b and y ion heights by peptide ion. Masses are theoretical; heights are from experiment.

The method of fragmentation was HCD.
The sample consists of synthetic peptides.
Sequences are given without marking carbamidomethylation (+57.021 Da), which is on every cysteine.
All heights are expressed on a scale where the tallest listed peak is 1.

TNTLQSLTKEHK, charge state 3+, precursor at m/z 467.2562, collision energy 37
-----
- 147.113(0.45) "y1"
- 207.111(0.02) "y3(2+)"
- 216.098(1.00) "b2"
- 284.172(0.81) "y2"
- 317.146(0.12) "b3"
- 321.682(0.08) "y5(2+)"
- 413.214(0.48) "y3"
- 421.740(0.16) "y7(2+)"
- 430.230(0.10) "b4"
- 485.769(0.11) "y8(2+)"
- 541.309(0.45) "y4"
- 542.311(0.22) "y9(2+)"
- 592.835(0.07) "y10(2+)"
- 627.328(0.07) "b11(2+)"
- 642.357(0.66) "y5"
- 649.857(0.02) "y11(2+)"
- 755.441(0.30) "y6"
- 842.473(0.93) "y7"
- 970.532(0.26) "y8"
- 1083.616(0.06) "y9"
-----

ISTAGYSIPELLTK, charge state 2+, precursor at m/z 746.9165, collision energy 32
-----
- 147.113(0.04) "y1"
- 201.123(0.12) "b2"
- 248.160(0.12) "y2"
- 302.171(0.05) "b3"
- 361.245(0.11) "y3"
- 373.208(0.02) "b4"
- 430.230(0.02) "b5"
- 474.329(0.14) "y4"
- 593.293(0.02) "b6"
- 603.371(0.02) "y5"
- 680.325(0.01) "b7"
- 700.424(1.00) "y6"
- 813.508(0.14) "y7"
- 900.540(0.34) "y8"
- 1063.603(0.15) "y9"
- 1120.625(0.33) "y10"
- 1191.662(0.12) "y11"
- 1292.710(0.05) "y12"
- 1379.742(0.05) "y13"
-----

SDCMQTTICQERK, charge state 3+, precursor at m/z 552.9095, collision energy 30
-----
- 147.113(0.24) "y1"
- 203.066(0.44) "b2"
- 303.214(0.14) "y2"
- 360.677(0.14) "y5(2+)"
- 363.097(0.33) "b3"
- 417.219(0.16) "y6(2+)"
- 432.257(0.04) "y3"
- 467.742(0.17) "y7(2+)"
- 518.266(0.44) "y8(2+)"
- 560.315(0.16) "y4"
- 582.296(0.45) "y9(2+)"
- 647.816(0.78) "y10(2+)"
- 720.346(0.53) "y5"
- 727.831(1.00) "y11(2+)"
- 785.345(0.18) "y12(2+)"
- 833.430(0.22) "y6"
- 934.477(0.20) "y7"
- 1035.525(0.30) "y8"
- 1163.584(0.07) "y9"
-----

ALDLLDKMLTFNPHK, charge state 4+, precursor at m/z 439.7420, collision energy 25
-----
- 147.113(0.06) "y1"
- 185.128(0.28) "b2"
- 191.116(0.02) "y3(2+)"
- 248.137(0.02) "y4(2+)"
- 284.172(0.10) "y2"
- 300.155(0.09) "b3"
- 321.672(0.07) "y5(2+)"
- 372.195(0.11) "y6(2+)"
- 381.224(0.31) "y3"
- 413.239(0.03) "b4"
- 428.737(0.06) "y7(2+)"
- 448.576(0.09) "y11(3+)"
- 486.271(0.19) "y12(3+)"
- 495.267(0.17) "y4"
- 524.613(0.77) "y13(3+)"
- 526.324(0.02) "b5"
- 558.305(0.19) "y9(2+)"
- 562.308(0.27) "y14(3+)"
- 615.819(0.40) "y10(2+)"
- 641.350(0.02) "b6"
- 642.336(0.28) "y5"
- 672.361(1.00) "y11(2+)"
- 728.903(0.27) "y12(2+)"
- 743.383(0.33) "y6"
- 786.416(0.19) "y13(2+)"
- 856.468(0.14) "y7"
- 900.486(0.05) "b8"
- 987.508(0.09) "y8"
- 1013.570(0.02) "b9"
- 1115.603(0.02) "y9"
-----

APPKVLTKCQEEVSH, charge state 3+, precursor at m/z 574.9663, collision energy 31
-----
- 156.077(0.29) "y1"
- 169.097(0.26) "b2"
- 243.109(0.15) "y2"
- 266.150(0.01) "b3"
- 342.177(0.03) "y3"
- 394.245(0.02) "b4"
- 444.679(0.05) "y7(2+)"
- 471.220(0.03) "y4"
- 493.313(0.03) "b5"
- 508.727(0.03) "y8(2+)"
- 559.251(0.04) "y9(2+)"
- 600.262(0.04) "y5"
- 606.397(0.02) "b6"
- 615.793(0.06) "y10(2+)"
- 665.327(0.13) "y11(2+)"
- 691.361(0.02) "b12(2+)"
- 728.321(0.03) "y6"
- 729.375(0.09) "y12(2+)"
- 740.895(0.01) "b13(2+)"
- 777.901(1.00) "y13(2+)"
- 784.411(0.05) "b14(2+)"
- 826.427(0.04) "y14(2+)"
- 835.540(0.01) "b8"
- 888.352(0.08) "y7"
- 1016.447(0.02) "y8"
- 1117.494(0.03) "y9"
- 1230.578(0.03) "y10"
- 1329.647(0.02) "y11"
-----

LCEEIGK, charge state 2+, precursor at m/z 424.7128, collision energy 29
-----
- 147.113(0.16) "y1"
- 204.134(0.25) "y2"
- 274.122(0.17) "b2"
- 317.218(0.25) "y3"
- 368.171(0.13) "y6(2+)"
- 403.165(0.02) "b3"
- 446.261(0.15) "y4"
- 532.207(0.10) "b4"
- 575.304(0.54) "y5"
- 735.334(1.00) "y6"
-----

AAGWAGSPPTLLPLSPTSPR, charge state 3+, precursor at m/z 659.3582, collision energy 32
-----
- 143.081(0.03) "b2"
- 175.119(0.13) "y1"
- 200.103(0.03) "b3"
- 272.172(0.03) "y2"
- 279.156(0.02) "y5(2+)"
- 322.672(0.01) "y6(2+)"
- 359.204(0.02) "y3"
- 386.182(0.09) "b4"
- 427.740(0.27) "y8(2+)"
- 457.219(0.05) "b5"
- 460.251(0.02) "y4"
- 484.282(0.02) "y9(2+)"
- 557.304(0.29) "y5"
- 601.273(0.07) "b7"
- 644.336(0.38) "y6"
- 688.401(0.34) "y13(2+)"
- 698.326(0.03) "b8"
- 757.420(0.12) "y7"
- 854.473(1.00) "y8"
- 896.426(0.10) "b10"
- 967.557(0.07) "y9"
- 1009.510(0.18) "b11"
- 1080.641(0.02) "y10"
- 1122.594(0.07) "b12"
- 1181.689(0.02) "y11"
- 1278.742(0.04) "y12"
-----

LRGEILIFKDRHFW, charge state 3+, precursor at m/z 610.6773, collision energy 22
-----
- 205.097(0.40) "y1"
- 341.716(0.09) "b6(2+)"
- 352.166(0.57) "y2"
- 380.680(0.09) "y5(2+)"
- 398.258(0.09) "b7(2+)"
- 444.727(0.23) "y6(2+)"
- 456.257(0.06) "b4"
- 518.262(0.66) "y7(2+)"
- 569.341(0.17) "b5"
- 574.804(0.26) "y8(2+)"
- 593.353(0.66) "b10(2+)"
- 645.326(0.31) "y4"
- 671.404(0.26) "b11(2+)"
- 682.425(0.57) "b6"
- 739.933(1.00) "b12(2+)"
- 760.353(0.37) "y5"
- 795.509(0.49) "b7"
- 813.467(0.20) "b13(2+)"
- 888.448(0.29) "y6"
- 942.577(0.20) "b8"
- 1035.516(0.34) "y7"
-----

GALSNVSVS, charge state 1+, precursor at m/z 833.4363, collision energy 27
-----
- 242.150(0.14) "b3"
- 292.150(0.04) "y3"
- 329.182(0.17) "b4"
- 391.219(0.05) "y4"
- 443.225(0.17) "b5"
- 505.262(0.05) "y5"
- 542.293(1.00) "b6"
- 629.325(0.35) "b7"
- 705.378(0.05) "y7"
- 728.394(0.39) "b8"
-----

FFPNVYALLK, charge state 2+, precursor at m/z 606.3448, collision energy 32
-----
- 147.113(0.12) "y1"
- 260.197(0.10) "y2"
- 295.144(0.15) "b2"
- 373.281(0.07) "y3"
- 444.318(0.16) "y4"
- 459.276(1.00) "y8(2+)"
- 532.811(0.04) "y9(2+)"
- 607.381(0.27) "y5"
- 706.450(0.24) "y6"
- 820.493(0.34) "y7"
- 917.545(0.95) "y8"
- 1064.614(0.01) "y9"
-----

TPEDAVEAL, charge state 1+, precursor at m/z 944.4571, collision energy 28
-----
- 199.108(0.09) "b2"
- 328.150(0.11) "b3"
- 332.182(0.03) "y3"
- 443.177(0.40) "b4"
- 514.214(1.00) "b5"
- 613.283(0.94) "b6"
- 742.325(0.67) "b7"
- 813.362(0.41) "b8"
- 843.409(0.08) "y8"
-----

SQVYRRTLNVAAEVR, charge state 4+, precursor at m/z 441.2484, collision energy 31
-----
- 175.119(0.12) "y1"
- 216.098(0.04) "b2"
- 237.637(0.02) "y4(2+)"
- 274.187(0.33) "y2"
- 373.540(0.04) "b9(3+)"
- 403.230(0.18) "y3"
- 474.267(0.63) "y4"
- 483.276(0.02) "y12(3+)"
- 502.785(0.05) "b8(2+)"
- 516.299(0.12) "y13(3+)"
- 545.304(0.17) "y5"
- 558.985(0.04) "y14(3+)"
- 559.807(1.00) "b9(2+)"
- 609.341(0.30) "b10(2+)"
- 644.860(0.08) "b11(2+)"
- 680.378(0.02) "b12(2+)"
-----